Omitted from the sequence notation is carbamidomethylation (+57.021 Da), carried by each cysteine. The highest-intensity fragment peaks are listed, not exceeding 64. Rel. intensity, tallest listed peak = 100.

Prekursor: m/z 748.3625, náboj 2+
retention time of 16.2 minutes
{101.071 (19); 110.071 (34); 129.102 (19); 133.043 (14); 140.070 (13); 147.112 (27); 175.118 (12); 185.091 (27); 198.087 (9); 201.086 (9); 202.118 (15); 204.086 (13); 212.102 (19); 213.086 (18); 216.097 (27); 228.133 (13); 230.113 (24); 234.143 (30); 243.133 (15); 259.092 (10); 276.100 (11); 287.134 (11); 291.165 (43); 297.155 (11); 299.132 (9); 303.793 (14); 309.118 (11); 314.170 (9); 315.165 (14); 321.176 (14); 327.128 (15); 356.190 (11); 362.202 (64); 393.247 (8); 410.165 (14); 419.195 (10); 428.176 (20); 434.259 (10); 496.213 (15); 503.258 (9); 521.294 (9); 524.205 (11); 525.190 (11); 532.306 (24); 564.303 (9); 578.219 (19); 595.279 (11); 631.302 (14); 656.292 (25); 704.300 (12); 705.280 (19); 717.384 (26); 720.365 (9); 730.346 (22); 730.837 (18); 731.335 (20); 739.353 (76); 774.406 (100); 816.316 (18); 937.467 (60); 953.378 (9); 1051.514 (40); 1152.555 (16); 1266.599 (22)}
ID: QTNTNYGGQGIAGSK [confident]
Molecular formula: C61H98N20O24 | Theoretical neutral mass: 1494.7063 Da | Explained intensity: 59% | Bond coverage: 11 of 14 | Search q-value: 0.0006 | Neutral mass: 1494.710 Da | Order not fixed by the main ion series: Q1-T2, G8-Q9, G10-I11
Explained peaks: 147.112 y1 +K; 234.143 y2 +S; 291.165 y3 +G; 362.202 y4 +A; 532.306 y6 +GI; 717.384 y8 +GQ; 774.406 y9 +G; 937.467 y10 +Y; 1051.514 y11 +N; 1152.555 y12 +T; 1266.599 y13 +N; 230.113 b2 +QT; 129.102 y1-18; 212.102 b2-18; 213.086 b2-17; 327.128 b3-17; 428.176 b4-17; 704.300 b6-18; 705.280 b6-17; 101.071 a1; 202.118 a2; 739.353 precursor-18^2; 198.087 TN-18 internal; 216.097 TN internal; 356.190 GQGI internal

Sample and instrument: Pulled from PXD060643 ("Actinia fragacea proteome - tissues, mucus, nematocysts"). Taxon: Actinia fragacea. Sample details: extract: SDT buffer protein extract, trypsin digest. Digested with trypsin. What were the spectra measured on? Q Exactive HF.